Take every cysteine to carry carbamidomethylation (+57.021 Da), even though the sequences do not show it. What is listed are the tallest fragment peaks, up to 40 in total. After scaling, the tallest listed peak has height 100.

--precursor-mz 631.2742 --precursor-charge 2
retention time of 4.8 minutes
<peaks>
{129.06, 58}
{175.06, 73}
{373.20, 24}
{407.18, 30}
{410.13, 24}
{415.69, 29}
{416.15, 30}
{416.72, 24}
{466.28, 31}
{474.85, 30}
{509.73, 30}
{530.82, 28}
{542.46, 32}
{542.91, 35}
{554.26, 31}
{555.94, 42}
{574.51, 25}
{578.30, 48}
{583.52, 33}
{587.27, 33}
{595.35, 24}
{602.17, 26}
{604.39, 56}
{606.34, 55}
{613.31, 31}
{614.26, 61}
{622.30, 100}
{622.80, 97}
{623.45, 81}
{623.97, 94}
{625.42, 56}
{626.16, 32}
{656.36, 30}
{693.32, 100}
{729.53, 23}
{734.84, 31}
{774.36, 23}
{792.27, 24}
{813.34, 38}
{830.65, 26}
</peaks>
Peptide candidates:
* EGGSTHSYMHR [0.99]
Modified residues: none
Elemental formula: C51H76N18O18S
Explained intensity: 29%
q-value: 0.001
Measured neutral mass: 1260.534 Da
Annotation:
- y1, 175.06
- y4, 606.34
- y5, 693.32
- y6, 830.65
- y6++, 416.15
- y7++, 466.28
- y8++, 509.73
- b7, 656.36
- b8++, 410.13
- p-H2O++, 622.30

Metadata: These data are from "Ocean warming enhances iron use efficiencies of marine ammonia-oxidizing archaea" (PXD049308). The sample under study is from Nitrosopumilus maritimus SCM1. Sample conditions: strain: SCM1; material: whole cells; medium: trace metal clean medium with 1 mM ammonia. Enzyme: trypsin. Spectra were acquired on Orbitrap Fusion. Fragment tolerance: 0.5 m/z.